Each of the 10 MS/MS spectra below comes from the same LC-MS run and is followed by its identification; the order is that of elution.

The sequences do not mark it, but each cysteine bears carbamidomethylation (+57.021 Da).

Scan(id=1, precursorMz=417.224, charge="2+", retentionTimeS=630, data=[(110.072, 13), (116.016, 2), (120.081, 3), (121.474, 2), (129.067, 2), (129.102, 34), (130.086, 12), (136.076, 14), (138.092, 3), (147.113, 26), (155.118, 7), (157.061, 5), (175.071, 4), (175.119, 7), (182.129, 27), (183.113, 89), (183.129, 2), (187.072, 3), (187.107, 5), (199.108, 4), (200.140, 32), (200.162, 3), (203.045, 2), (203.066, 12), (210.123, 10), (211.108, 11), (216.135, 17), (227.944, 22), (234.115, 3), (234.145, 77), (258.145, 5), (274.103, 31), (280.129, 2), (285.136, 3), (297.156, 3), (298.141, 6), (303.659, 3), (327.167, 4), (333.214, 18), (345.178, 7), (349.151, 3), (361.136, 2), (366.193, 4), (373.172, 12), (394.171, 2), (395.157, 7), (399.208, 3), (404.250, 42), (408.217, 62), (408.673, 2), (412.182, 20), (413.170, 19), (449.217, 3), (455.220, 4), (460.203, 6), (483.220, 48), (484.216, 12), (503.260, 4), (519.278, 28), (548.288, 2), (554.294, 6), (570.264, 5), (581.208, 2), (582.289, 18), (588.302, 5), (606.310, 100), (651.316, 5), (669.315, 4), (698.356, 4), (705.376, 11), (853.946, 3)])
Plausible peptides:
  QVSDAVSK (0.99)
Interpreted peaks:
* 147.113 = y1 +K
* 234.145 = y2 +S
* 333.214 = y3 +V
* 404.250 = y4 +A
* 519.278 = y5 +D
* 606.310 = y6 +S
* 303.659 = y6^2+
* 705.376 = y7 +V
* 129.102 = y1-18
* 130.086 = y1-17
* 216.135 = y2-18
* 588.302 = y6-18
* 210.123 = b2-18
* 211.108 = b2-17
* 297.156 = b3-18
* 298.141 = b3-17
* 412.182 = b4-18
* 413.170 = b4-17
* 483.220 = b5-18
* 582.289 = b6-18
* 669.315 = b7-18
* 200.140 = a2
* 408.217 = parent-18^2+
* 175.071 = int(SD-28)
* 187.072 = int(DA)
* 187.107 = int(VS)
* 203.066 = int(SD)
* 258.145 = int(AVS)
* 274.103 = int(SDA)
* 373.172 = int(VSDA)

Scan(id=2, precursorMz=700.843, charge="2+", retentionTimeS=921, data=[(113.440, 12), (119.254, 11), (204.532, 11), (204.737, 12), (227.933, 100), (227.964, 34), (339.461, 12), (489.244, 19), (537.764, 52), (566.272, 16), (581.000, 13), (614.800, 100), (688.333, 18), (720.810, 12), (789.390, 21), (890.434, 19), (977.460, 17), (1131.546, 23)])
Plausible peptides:
  TAPGPSTTQAGDAAR (0.99)
Interpreted peaks:
* 489.244 = y5
* 688.333 = y7 +QA
* 789.390 = y8 +T
* 890.434 = y9 +T
* 977.460 = y10 +S
* 537.764 = y11^2+ +P
* 1131.546 = y12 +G
* 566.272 = y12^2+
* 614.800 = y13^2+ +P

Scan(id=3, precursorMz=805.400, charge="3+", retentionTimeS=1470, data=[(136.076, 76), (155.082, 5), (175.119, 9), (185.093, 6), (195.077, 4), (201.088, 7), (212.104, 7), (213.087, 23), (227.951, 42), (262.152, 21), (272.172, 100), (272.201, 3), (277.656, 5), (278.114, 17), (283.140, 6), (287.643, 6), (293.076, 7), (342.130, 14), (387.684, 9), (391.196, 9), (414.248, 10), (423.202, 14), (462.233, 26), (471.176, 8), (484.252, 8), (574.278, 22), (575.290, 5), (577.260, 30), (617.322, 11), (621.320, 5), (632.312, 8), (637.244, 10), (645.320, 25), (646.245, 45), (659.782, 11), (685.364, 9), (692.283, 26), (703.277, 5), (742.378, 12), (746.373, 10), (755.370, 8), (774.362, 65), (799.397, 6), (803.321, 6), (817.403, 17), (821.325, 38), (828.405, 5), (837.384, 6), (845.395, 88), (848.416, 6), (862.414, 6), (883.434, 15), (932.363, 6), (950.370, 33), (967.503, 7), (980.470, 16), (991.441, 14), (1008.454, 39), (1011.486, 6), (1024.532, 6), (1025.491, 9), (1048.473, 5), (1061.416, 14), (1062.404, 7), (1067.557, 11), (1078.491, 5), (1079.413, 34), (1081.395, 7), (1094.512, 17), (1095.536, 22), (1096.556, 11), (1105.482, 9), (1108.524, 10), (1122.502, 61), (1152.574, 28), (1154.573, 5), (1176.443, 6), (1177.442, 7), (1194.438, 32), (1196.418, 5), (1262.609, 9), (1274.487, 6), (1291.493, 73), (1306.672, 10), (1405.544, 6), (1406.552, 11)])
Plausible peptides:
  LRGDTAAGPGAGAGPGPGAGAAAEPDPR (0.90)
Interpreted peaks:
* 175.119 = y1 +R
* 272.172 = y2 +P
* 484.252 = y4 +PD
* 755.370 = y7 +AAE
* 883.434 = y9 +GA
* 1011.486 = y11 +GA
* 1108.524 = y12 +P
* 1262.609 = y14 +PG
* 685.364 = b7
* 742.378 = b8 +G
* 967.503 = b11 +PGA
* 1024.532 = b12 +G
* 1095.536 = b13 +A
* 1152.574 = b14 +G
* 1306.672 = b16 +PG
* 574.278 = y13-18^2+
* 828.405 = y20-17^2+
* 645.320 = b16-17^2+
* 1067.557 = a13
* 799.397 = parent-18^3+
* 212.104 = int(GPG)
* 283.140 = int(AGPG)
* 342.130 = int(EPD)
Likely interfering peptide: RASVCAEAYNPDEEEDDAESR, 3+, precursor 805.00. Ions: y2 262.152, y3 391.196, b4 414.248, y4 462.233, y5 577.260, y6 692.283, b7 774.362, y7 821.325, b8 845.395, y8 950.370, b9 1008.454, y9 1079.413, b10 1122.502, y10 1194.438, y11 1291.493, y12 1405.544

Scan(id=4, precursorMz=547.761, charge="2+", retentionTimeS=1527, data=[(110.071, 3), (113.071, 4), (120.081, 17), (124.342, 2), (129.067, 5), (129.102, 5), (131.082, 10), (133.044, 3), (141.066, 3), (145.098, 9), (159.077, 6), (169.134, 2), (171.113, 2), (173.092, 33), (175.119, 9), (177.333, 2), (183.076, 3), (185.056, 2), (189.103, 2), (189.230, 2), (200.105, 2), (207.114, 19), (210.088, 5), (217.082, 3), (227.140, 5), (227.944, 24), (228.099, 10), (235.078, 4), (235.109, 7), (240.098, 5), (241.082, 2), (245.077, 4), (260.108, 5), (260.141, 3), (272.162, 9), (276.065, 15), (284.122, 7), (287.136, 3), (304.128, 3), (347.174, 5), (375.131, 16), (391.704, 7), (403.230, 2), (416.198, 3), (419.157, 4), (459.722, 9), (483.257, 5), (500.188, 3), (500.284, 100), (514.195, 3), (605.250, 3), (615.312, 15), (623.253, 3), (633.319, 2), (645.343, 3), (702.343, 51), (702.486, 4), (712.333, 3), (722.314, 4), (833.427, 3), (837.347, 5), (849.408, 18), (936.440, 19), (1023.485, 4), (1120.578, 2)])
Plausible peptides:
  ASSFSDPVER (0.99)
Interpreted peaks:
* 175.119 = y1 +R
* 403.230 = y3 +VE
* 500.284 = y4 +P
* 615.312 = y5 +D
* 702.343 = y6 +S
* 849.408 = y7 +F
* 936.440 = y8 +S
* 1023.485 = y9 +S
* 159.077 = b2 +AS
* 287.136 = y2-17
* 483.257 = y4-17
* 416.198 = y7-18^2+
* 459.722 = y8-18^2+
* 141.066 = b2-18
* 228.099 = b3-18
* 131.082 = a2
* 207.114 = int(SF-28)
* 235.109 = int(SF)
* 120.081 = F immonium

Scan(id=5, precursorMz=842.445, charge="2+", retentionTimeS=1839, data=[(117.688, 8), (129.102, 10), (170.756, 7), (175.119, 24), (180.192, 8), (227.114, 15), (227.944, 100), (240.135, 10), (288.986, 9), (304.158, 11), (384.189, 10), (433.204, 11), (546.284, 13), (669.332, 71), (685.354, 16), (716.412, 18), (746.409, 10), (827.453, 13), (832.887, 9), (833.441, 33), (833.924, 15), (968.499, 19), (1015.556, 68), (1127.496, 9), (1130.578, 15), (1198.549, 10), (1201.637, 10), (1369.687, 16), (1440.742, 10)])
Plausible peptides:
  SRAPAADGLELSQAAAR (0.90)
Interpreted peaks:
* 175.119 = y1 +R
* 716.412 = y7
* 1015.556 = y10 +GLE
* 1130.578 = y11 +D
* 1201.637 = y12 +A
* 1369.687 = y14 +PA
* 685.354 = y14^2+
* 1440.742 = y15 +A
* 669.332 = b7
* 227.114 = b2-17
* 833.441 = parent-18^2+
* 833.924 = parent-17^2+
* 240.135 = int(APA)

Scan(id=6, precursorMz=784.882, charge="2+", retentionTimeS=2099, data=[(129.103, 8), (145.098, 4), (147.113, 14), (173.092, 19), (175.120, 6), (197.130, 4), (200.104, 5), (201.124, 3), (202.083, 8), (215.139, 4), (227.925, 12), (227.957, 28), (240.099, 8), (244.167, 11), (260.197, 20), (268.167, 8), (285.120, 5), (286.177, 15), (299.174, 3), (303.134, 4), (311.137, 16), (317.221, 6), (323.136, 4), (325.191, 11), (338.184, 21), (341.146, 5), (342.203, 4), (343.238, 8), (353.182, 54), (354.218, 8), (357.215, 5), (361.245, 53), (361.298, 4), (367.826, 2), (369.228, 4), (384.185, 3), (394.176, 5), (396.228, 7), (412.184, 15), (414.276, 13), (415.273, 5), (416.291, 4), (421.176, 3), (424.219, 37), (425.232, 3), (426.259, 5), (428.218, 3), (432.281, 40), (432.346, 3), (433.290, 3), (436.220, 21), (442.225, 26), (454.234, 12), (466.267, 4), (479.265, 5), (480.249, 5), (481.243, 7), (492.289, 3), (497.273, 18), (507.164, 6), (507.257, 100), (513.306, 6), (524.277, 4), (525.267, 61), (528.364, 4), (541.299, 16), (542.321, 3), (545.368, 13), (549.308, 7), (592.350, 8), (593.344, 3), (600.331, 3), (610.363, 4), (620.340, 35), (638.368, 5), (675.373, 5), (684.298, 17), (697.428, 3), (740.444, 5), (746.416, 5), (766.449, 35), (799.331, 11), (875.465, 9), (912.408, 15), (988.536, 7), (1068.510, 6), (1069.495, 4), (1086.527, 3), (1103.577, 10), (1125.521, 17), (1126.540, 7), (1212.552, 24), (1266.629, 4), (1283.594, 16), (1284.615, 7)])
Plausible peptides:
  TALASGGVLDSSGDYR (0.99)
Interpreted peaks:
* 175.120 = y1 +R
* 338.184 = y2 +Y
* 684.298 = y6
* 799.331 = y7 +D
* 912.408 = y8 +L
* 1068.510 = y10 +GV
* 1125.521 = y11 +G
* 1212.552 = y12 +S
* 1283.594 = y13 +A
* 173.092 = b2 +TA
* 286.177 = b3 +L
* 357.215 = b4 +A
* 268.167 = b3-18
* 145.098 = a2

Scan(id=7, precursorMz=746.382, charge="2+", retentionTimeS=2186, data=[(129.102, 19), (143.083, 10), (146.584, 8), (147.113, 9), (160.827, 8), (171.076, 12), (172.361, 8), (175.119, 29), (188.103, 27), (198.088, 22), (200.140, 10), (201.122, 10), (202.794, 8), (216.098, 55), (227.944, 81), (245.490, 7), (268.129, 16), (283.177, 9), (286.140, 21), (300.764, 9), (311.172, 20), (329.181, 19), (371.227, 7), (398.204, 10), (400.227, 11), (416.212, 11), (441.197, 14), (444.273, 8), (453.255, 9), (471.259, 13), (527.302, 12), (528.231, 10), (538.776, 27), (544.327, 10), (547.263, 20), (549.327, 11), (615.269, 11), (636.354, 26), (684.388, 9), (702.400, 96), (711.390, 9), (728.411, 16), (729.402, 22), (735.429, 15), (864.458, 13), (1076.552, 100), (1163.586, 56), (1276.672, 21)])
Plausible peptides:
  NTLSPDEVSSLTTK (0.99)
Interpreted peaks:
* 147.113 = y1 +K
* 549.327 = y5
* 636.354 = y6 +S
* 735.429 = y7 +V
* 864.458 = y8 +E
* 1076.552 = y10 +PD
* 538.776 = y10^2+
* 1163.586 = y11 +S
* 1276.672 = y12 +L
* 216.098 = b2 +NT
* 329.181 = b3 +L
* 416.212 = b4 +S
* 129.102 = y1-18
* 444.273 = y4-18
* 198.088 = b2-18
* 311.172 = b3-18
* 398.204 = b4-18
* 188.103 = a2
* 201.122 = int(LS)
* 441.197 = int(PDEV)
* 528.231 = int(PDEVS)

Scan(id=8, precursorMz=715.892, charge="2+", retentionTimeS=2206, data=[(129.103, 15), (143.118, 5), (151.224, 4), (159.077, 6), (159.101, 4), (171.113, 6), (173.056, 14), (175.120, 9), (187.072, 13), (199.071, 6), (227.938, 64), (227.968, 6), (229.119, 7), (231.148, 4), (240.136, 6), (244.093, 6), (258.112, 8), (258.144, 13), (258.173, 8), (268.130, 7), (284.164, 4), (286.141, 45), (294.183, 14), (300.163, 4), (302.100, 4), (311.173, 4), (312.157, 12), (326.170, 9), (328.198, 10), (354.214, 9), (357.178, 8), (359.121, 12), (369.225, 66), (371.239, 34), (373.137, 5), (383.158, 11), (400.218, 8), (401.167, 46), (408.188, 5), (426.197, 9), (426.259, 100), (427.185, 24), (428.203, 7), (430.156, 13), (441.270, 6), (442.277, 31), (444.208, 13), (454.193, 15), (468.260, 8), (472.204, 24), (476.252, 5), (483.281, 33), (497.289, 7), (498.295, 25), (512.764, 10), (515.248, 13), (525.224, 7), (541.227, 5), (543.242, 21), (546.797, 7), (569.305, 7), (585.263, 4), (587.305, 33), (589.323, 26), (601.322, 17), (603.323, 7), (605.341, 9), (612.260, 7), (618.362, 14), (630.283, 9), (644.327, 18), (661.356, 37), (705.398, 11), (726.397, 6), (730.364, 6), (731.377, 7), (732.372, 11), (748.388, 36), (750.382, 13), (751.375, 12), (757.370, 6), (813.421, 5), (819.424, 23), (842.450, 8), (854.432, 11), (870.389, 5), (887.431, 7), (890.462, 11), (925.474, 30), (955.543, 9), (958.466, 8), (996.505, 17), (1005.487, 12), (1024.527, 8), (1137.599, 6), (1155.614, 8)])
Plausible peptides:
  KFAELHSPNIFK (0.90)
Interpreted peaks:
* 294.183 = y2 +FK
* 618.362 = y5 +PNI
* 705.398 = y6 +S
* 842.450 = y7 +H
* 955.543 = y8 +L
* 1155.614 = y10 +AE
* 476.252 = b4
* 589.323 = b5 +L
* 726.397 = b6 +H
* 813.421 = b7 +S
* 1024.527 = b9 +PN
* 512.764 = b9^2+
* 1137.599 = b10 +I
* 569.305 = b10^2+
* 129.103 = y1-18

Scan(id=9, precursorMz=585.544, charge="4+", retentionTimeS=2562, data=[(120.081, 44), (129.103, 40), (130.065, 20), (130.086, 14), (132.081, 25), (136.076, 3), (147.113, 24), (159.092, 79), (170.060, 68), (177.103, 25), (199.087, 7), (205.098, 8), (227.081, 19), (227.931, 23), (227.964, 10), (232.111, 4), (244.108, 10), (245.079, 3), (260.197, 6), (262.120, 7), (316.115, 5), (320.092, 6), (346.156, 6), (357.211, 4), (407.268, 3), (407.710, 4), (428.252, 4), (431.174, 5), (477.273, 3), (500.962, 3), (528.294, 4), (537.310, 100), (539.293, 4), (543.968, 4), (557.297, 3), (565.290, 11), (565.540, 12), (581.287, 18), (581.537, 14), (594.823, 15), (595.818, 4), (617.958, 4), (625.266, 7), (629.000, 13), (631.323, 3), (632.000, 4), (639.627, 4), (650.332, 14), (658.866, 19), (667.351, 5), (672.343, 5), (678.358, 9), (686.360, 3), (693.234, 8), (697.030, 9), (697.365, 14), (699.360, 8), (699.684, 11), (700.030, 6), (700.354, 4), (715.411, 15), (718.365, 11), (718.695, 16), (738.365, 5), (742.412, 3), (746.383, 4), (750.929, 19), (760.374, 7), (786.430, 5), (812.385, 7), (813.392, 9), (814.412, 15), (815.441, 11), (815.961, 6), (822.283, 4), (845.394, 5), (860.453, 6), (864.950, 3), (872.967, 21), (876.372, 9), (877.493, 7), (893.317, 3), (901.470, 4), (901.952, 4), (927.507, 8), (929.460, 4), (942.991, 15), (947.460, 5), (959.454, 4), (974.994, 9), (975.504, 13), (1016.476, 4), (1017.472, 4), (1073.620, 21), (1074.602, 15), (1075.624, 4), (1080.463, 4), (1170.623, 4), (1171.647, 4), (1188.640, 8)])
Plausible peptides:
  WGFGM(ox)DEALKDPVGREQFLK (0.99)
Interpreted peaks:
* 147.113 = y1 +K
* 260.197 = y2 +L
* 407.268 = y3 +F
* 877.493 = y7
* 1073.620 = y9 +PV
* 537.310 = y9^2+
* 1188.640 = y10 +D
* 594.823 = y10^2+
* 658.866 = y11^2+ +K
* 715.411 = y12^2+ +L
* 477.273 = y12^3+
* 750.929 = y13^2+ +A
* 500.962 = y13^3+
* 815.441 = y14^2+ +E
* 543.968 = y14^3+
* 872.967 = y15^2+ +D
* 631.323 = y16^3+ +M(ox)
* 974.994 = y17^2+ +G
* 650.332 = y17^3+
* 699.360 = y18^3+ +F
* 718.365 = y19^3+ +G
* 244.108 = b2 +WG
* 129.103 = y1-18
* 130.086 = y1-17
* 860.453 = y7-17
* 1170.623 = y10-18
* 742.412 = y13-17^2+
* 942.991 = y17-64^2+
* 625.266 = b11-17^2+
* 581.287 = parent-17^4+
* 177.103 = int(GF-28)
* 205.098 = int(GF)
* 245.079 = int(DE)
* 262.120 = int(GFG)
* 316.115 = int(DEA)
* 320.092 = int(GM(ox)D)
* 357.211 = int(LKD)
* 428.252 = int(ALKD)
* 539.293 = int(PVGRE)
* 667.351 = int(PVGREQ)
* 120.081 = F immonium
* 159.092 = W immonium
* 581.537 = parent-17^4+ isotope
* 718.695 = y19^3+ isotope
* 975.504 = y17^2+ isotope

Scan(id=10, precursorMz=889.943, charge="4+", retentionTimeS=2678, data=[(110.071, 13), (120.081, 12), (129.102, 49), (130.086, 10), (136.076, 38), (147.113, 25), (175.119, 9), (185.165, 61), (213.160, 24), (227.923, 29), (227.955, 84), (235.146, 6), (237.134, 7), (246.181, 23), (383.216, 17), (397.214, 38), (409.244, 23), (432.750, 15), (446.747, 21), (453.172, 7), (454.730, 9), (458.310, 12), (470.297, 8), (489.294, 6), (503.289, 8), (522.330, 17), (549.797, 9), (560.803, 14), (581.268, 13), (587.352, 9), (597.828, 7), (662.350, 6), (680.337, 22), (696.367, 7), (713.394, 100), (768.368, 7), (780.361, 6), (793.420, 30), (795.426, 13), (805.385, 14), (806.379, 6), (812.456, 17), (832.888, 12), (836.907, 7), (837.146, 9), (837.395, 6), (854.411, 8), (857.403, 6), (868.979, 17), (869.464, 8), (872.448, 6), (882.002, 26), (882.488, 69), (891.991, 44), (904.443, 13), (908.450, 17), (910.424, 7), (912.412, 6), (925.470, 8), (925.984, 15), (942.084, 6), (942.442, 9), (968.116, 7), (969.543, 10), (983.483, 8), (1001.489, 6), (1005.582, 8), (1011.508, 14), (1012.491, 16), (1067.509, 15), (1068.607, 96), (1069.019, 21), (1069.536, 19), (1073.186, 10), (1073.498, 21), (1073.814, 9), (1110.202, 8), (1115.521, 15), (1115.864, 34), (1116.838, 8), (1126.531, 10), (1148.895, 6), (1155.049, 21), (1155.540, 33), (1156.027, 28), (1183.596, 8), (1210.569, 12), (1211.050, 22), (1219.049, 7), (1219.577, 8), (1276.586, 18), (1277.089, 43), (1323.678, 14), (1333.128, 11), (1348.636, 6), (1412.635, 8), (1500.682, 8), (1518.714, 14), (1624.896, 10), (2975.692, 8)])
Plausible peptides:
  LVKEGEHVIDQGDDGDNFYVIDRGTFDIYVK (0.90)
Interpreted peaks:
* 147.113 = y1 +K
* 246.181 = y2 +V
* 409.244 = y3 +Y
* 522.330 = y4 +I
* 549.797 = y9^2+
* 713.394 = y12^2+ +VID
* 925.470 = y15^2+ +NFY
* 1011.508 = y17^2+ +GD
* 1069.019 = y18^2+ +D
* 1126.531 = y19^2+ +D
* 1155.049 = y20^2+ +G
* 1276.586 = y22^2+ +DQ
* 1333.128 = y23^2+ +I
* 1115.521 = y29^3+
* 213.160 = b2 +LV
* 470.297 = b4 +KE
* 793.420 = b7 +GEH
* 397.214 = b7^2+
* 446.747 = b8^2+ +V
* 1005.582 = b9 +I
* 503.289 = b9^2+
* 560.803 = b10^2+ +D
* 768.368 = b14^2+
* 129.102 = y1-18
* 130.086 = y1-17
* 1210.569 = y21-17^2+
* 1518.714 = b14-17
* 185.165 = a2
* 453.172 = int(EGEH)
* 110.071 = H immonium
* 120.081 = F immonium
* 136.076 = Y immonium
* 1115.864 = y29^3+ isotope
* 1277.089 = y22^2+ isotope

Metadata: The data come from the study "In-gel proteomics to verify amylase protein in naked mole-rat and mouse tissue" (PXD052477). Species listed for the study: Mus musculus and Heterocephalus glaber. The sample: extract: in-gel tryptic digest. Enzyme: trypsin. Spectra from Orbitrap Exploris 480, fragmentation method HCD.